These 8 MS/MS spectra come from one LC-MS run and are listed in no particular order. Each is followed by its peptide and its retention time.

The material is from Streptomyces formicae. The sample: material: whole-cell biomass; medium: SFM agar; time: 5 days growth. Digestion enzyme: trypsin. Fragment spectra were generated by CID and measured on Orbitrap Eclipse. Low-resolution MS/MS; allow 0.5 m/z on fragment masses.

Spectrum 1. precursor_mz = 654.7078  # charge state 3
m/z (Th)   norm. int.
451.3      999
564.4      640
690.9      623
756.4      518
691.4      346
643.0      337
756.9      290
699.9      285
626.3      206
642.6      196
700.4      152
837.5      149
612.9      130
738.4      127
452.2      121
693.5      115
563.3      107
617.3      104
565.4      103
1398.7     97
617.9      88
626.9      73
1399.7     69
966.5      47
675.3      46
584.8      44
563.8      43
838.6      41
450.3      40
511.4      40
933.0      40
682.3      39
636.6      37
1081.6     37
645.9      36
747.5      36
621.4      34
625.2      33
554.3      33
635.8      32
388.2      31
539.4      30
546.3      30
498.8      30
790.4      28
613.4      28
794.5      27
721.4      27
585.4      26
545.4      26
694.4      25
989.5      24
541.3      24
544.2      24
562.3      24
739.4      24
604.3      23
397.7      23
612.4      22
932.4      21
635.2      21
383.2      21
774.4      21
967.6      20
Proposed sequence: VALVQNLVEDSTELK[TMTpro] (0.99)
Explained peaks: 451.3 is y(1) +K[TMTpro] | 564.4 is y(2) +L | 693.5 is y(3) +E | 794.5 is y(4) +T | 498.8 is y(6)++ +DS | 563.3 is y(7)++ +E | 612.9 is y(8)++ +V | 790.4 is y(11)++ +QNL | 383.2 is b(4) | 511.4 is b(5) +Q | 625.2 is b(6) +N | 738.4 is b(7) +L | 837.5 is b(8) +V | 966.5 is b(9) +E | 1081.6 is b(10) +D | 541.3 is b(10)++ | 584.8 is b(11)++ +S | 1398.7 is b(13) +TE | 699.9 is b(13)++ | 756.4 is b(14)++ +L | 721.4 is b(7)-NH3 | 626.3 is b(12)-H2O++ | 690.9 is b(13)-H2O++ | 747.5 is b(14)-H2O++ | 452.2 is y(1) isotope | 565.4 is y(2) isotope | 694.4 is y(3) isotope | 739.4 is b(7) isotope | 838.6 is b(8) isotope | 967.6 is b(9) isotope | 1399.7 is b(13) isotope
RT (min): 87.8

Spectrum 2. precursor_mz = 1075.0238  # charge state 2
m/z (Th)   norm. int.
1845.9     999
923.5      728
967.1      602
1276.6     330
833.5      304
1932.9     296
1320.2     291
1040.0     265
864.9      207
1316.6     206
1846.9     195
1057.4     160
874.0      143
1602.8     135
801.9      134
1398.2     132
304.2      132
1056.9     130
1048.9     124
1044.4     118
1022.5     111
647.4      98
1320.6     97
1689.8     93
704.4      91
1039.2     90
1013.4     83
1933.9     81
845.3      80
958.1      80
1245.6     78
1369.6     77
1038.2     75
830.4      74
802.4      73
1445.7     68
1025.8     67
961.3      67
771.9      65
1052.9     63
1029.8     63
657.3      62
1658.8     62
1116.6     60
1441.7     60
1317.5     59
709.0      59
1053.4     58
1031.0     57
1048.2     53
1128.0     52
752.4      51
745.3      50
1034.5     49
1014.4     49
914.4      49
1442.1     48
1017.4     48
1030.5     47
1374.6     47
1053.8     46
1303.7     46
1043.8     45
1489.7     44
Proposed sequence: [TMTpro]-WNVEPWEEDLSGVSPT (0.99)
Explained peaks: 304.2 is y(3) +SPT | 1316.6 is y(12) | 1445.7 is y(13) +E | 1658.8 is y(15) +NV | 704.4 is b(3) +[TMTpro]-WNV | 833.5 is b(4) +E | 1116.6 is b(6) +PW | 1245.6 is b(7) +E | 1374.6 is b(8) +E | 1489.7 is b(9) +D | 1602.8 is b(10) +L | 1689.8 is b(11) +S | 1845.9 is b(13) +GV | 1932.9 is b(14) +S | 1317.5 is y(12) isotope | 1846.9 is b(13) isotope | 1933.9 is b(14) isotope
RT (min): 94.8

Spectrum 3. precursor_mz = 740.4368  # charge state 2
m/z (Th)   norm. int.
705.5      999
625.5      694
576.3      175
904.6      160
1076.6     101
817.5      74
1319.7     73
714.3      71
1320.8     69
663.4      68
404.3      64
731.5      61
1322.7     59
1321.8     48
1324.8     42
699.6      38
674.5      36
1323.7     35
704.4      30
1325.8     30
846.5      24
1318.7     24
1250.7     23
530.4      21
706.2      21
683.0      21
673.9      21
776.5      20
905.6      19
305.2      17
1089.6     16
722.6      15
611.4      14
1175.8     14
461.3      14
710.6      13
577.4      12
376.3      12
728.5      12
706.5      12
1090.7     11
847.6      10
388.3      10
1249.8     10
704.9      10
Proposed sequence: [TMTpro]-VGDGAIK[TMTpro]PD (0.99)
Explained peaks: 663.4 is y(3) +K[TMTpro]PD | 904.6 is y(6) +GAI | 1076.6 is y(8) +GD | 404.3 is b(1) +[TMTpro]-V | 461.3 is b(2) +G | 576.3 is b(3) +D | 704.4 is b(5) +GA | 817.5 is b(6) +I | 1249.8 is b(7) +K[TMTpro] | 625.5 is b(7)++ | 673.9 is b(8)++ +P | 376.3 is a(1) | 731.5 is precursor-H2O++ | 577.4 is b(3) isotope | 905.6 is y(6) isotope
RT (min): 57.0

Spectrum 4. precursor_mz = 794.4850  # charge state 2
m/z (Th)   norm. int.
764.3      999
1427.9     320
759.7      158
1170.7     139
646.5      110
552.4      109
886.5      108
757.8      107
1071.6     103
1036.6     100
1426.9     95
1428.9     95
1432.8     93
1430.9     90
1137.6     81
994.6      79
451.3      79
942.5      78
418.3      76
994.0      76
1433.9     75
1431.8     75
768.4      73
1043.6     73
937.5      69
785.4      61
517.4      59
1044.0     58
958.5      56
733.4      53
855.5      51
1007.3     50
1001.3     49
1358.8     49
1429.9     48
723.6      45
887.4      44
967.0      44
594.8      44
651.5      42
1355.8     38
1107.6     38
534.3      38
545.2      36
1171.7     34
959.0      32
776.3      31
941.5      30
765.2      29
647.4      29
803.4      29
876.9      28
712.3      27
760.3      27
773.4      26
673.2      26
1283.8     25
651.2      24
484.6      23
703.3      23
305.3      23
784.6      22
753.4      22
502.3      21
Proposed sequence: [TMTpro]-LVESGFVTK[TMTpro] (0.99)
Explained peaks: 451.3 is y(1) +K[TMTpro] | 552.4 is y(2) +T | 651.5 is y(3) +V | 855.5 is y(5) +GF | 942.5 is y(6) +S | 1071.6 is y(7) +E | 1170.7 is y(8) +V | 418.3 is b(1) +[TMTpro]-L | 517.4 is b(2) +V | 646.5 is b(3) +E | 733.4 is b(4) +S | 937.5 is b(6) +GF | 1036.6 is b(7) +V | 1137.6 is b(8) +T | 534.3 is y(2)-H2O | 785.4 is precursor-H2O++ | 647.4 is b(3) isotope | 1171.7 is y(8) isotope
RT (min): 74.3

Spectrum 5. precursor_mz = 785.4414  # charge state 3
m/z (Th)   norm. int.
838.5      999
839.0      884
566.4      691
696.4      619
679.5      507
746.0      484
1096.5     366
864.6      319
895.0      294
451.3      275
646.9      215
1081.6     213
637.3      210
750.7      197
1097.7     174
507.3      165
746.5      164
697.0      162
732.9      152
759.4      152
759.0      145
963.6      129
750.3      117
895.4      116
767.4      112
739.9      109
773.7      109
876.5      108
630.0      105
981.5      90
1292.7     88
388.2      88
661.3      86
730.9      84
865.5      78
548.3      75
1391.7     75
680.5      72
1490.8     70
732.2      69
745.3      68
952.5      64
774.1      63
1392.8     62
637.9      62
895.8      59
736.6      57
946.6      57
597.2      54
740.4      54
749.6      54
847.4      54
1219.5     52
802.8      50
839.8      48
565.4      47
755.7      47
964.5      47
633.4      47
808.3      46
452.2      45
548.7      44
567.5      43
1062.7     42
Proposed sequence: [TMTpro]-AAEYELDPVVVNALDK[TMTpro] (0.99)
Explained peaks: 451.3 is y(1) +K[TMTpro] | 566.4 is y(2) +D | 679.5 is y(3) +L | 750.7 is y(4) +A | 864.6 is y(5) +N | 963.6 is y(6) +V | 1062.7 is y(7) +V | 630.0 is y(9)++ +PV | 981.5 is b(6) | 1096.5 is b(7) +D | 1292.7 is b(9) +PV | 646.9 is b(9)++ | 1391.7 is b(10) +V | 696.4 is b(10)++ | 1490.8 is b(11) +V | 746.0 is b(11)++ | 838.5 is b(13)++ +NA | 895.0 is b(14)++ +L | 952.5 is b(15)++ +D | 847.4 is y(5)-NH3 | 946.6 is y(6)-NH3 | 637.9 is b(9)-H2O++ | 452.2 is y(1) isotope | 567.5 is y(2) isotope | 680.5 is y(3) isotope | 865.5 is y(5) isotope | 964.5 is y(6) isotope | 1097.7 is b(7) isotope | 1392.8 is b(10) isotope
RT (min): 89.8

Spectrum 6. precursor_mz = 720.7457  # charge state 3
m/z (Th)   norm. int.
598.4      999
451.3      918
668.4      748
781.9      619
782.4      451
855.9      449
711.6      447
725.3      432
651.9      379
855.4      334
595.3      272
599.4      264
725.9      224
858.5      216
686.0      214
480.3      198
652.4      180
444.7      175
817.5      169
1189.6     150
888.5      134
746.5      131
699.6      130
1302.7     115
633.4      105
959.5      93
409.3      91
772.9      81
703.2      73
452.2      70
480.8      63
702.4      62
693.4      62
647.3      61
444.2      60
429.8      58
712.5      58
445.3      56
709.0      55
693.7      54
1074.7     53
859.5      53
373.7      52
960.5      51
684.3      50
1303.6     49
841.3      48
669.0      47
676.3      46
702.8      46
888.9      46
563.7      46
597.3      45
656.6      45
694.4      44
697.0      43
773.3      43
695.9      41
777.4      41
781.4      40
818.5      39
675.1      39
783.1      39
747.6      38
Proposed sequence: [TMTpro]-NTLLAAADDLM[Oxidation]LFK[TMTpro] (0.99)
Explained peaks: 451.3 is y(1) +K[TMTpro] | 598.4 is y(2) +F | 711.6 is y(3) +L | 858.5 is y(4) +M[Oxidation] | 429.8 is y(4)++ | 633.4 is b(3) +[TMTpro]-NTL | 746.5 is b(4) +L | 817.5 is b(5) +A | 409.3 is b(5)++ | 888.5 is b(6) +A | 444.7 is b(6)++ | 959.5 is b(7) +A | 480.3 is b(7)++ | 1074.7 is b(8) +D | 1189.6 is b(9) +D | 595.3 is b(9)++ | 1302.7 is b(10) +L | 651.9 is b(10)++ | 725.3 is b(11)++ +M[Oxidation] | 781.9 is b(12)++ +L | 855.9 is b(13)++ +F | 693.4 is y(3)-H2O | 772.9 is b(12)-H2O++ | 452.2 is y(1) isotope | 599.4 is y(2) isotope | 712.5 is y(3) isotope | 747.6 is b(4) isotope | 818.5 is b(5) isotope | 859.5 is y(4) isotope | 960.5 is b(7) isotope | 1303.6 is b(10) isotope
RT (min): 102.0

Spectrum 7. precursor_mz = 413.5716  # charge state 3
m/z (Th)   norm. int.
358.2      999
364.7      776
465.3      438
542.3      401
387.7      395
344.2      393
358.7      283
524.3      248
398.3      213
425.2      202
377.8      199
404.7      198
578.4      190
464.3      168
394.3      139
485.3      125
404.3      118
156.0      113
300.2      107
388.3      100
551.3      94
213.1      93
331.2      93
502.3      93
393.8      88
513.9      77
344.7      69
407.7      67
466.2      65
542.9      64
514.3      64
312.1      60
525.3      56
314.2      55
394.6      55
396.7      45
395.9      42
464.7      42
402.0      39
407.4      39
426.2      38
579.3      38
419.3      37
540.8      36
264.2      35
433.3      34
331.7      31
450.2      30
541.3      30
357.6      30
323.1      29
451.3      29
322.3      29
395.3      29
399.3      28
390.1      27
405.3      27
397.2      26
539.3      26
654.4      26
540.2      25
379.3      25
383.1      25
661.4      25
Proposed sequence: [TMTpro]-C[Carbamidomethyl]LHVLVGH (0.99)
Explained peaks: 156.0 is y(1) +H | 213.1 is y(2) +G | 312.1 is y(3) +V | 425.2 is y(4) +L | 524.3 is y(5) +V | 661.4 is y(6) +H | 331.2 is y(6)++ | 387.7 is y(7)++ +L | 465.3 is b(1) +[TMTpro]-C[Carbamidomethyl] | 578.4 is b(2) +L | 358.2 is b(3)++ +H | 464.3 is b(5)++ +VL | 542.3 is b(7)++ +VG | 426.2 is y(4) isotope | 466.2 is b(1) isotope | 525.3 is y(5) isotope | 579.3 is b(2) isotope
RT (min): 59.6

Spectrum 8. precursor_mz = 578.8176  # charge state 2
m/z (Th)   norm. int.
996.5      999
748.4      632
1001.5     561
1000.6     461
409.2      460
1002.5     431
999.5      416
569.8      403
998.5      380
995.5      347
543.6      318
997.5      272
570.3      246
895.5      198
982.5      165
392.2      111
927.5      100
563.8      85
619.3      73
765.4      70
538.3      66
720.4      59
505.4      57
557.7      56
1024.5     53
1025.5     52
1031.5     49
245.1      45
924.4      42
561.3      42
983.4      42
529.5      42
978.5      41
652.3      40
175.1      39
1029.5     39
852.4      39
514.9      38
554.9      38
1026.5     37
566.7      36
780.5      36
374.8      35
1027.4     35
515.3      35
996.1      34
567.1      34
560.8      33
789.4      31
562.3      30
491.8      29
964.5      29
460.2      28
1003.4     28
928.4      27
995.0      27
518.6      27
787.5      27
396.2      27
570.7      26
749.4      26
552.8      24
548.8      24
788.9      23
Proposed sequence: [TMTpro]-SINEFSR (0.99)
Explained peaks: 175.1 is y(1) +R | 409.2 is y(3) +FS | 538.3 is y(4) +E | 652.3 is y(5) +N | 765.4 is y(6) +I | 392.2 is b(1) +[TMTpro]-S | 505.4 is b(2) +I | 619.3 is b(3) +N | 748.4 is b(4) +E | 895.5 is b(5) +F | 982.5 is b(6) +S | 245.1 is y(2)-NH3 | 964.5 is b(6)-H2O | 720.4 is a(4) | 569.8 is precursor-H2O++ | 749.4 is b(4) isotope | 983.4 is b(6) isotope
RT (min): 52.9